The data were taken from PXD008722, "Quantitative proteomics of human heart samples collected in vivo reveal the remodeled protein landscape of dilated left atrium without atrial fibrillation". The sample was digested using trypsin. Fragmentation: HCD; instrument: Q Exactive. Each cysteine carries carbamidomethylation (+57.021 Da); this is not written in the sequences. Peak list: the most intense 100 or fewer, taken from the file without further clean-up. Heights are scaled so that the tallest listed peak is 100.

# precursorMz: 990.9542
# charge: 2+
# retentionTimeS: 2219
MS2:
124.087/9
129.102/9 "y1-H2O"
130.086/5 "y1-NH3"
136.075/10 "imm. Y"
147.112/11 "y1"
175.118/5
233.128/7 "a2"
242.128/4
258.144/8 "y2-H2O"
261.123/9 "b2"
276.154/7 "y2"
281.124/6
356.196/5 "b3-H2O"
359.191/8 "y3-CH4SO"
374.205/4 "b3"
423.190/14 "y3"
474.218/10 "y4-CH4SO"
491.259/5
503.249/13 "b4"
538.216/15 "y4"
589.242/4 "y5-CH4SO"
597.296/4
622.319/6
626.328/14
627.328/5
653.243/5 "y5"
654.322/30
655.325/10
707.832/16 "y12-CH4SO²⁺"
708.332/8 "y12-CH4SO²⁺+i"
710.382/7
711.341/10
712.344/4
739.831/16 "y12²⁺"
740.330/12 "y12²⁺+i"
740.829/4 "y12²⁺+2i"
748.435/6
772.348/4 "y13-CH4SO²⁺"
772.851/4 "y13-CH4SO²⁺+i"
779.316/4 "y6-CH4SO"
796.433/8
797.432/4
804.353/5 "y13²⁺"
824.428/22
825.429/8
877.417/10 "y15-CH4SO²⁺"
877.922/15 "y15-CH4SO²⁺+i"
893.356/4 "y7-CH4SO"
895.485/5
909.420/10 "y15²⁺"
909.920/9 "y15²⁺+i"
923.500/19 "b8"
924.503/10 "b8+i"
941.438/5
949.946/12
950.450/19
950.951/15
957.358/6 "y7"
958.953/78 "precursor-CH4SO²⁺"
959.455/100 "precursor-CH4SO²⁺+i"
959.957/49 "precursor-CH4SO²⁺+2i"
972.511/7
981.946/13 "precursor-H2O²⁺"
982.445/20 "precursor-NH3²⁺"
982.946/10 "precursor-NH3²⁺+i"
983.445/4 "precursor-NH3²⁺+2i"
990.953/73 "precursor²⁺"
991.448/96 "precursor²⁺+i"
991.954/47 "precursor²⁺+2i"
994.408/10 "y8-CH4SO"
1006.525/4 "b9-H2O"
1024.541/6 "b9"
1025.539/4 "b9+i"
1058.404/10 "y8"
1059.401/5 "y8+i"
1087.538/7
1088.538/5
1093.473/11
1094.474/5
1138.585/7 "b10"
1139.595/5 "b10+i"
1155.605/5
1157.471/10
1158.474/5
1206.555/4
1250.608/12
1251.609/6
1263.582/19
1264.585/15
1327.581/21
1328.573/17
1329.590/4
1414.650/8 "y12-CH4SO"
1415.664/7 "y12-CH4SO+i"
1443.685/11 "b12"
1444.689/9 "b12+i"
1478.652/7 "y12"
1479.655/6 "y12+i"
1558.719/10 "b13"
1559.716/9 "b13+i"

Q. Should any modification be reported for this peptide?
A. Yes. The peptide carries the following: oxidation to kynurenine on W11 and oxidation on M14.

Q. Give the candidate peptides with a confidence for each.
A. YPIEHGIITNW(+3.99)DDM(+15.99)EK (prob. 90%)